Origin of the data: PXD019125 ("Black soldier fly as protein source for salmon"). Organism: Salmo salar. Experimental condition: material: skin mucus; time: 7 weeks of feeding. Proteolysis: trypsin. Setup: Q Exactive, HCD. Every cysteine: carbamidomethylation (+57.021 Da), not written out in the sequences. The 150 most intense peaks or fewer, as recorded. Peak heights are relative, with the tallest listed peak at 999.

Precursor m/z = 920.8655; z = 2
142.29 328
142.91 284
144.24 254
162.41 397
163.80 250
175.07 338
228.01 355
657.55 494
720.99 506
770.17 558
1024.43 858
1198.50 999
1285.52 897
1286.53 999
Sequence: SSMSYSSSGGGGGGGTMSMR 0.60
Precursor neutral mass: 1839.716 Da
Matched peaks:
175.07: b2
1024.43: y12
1198.50: y14
1285.52: y15
1286.53: y15 M+1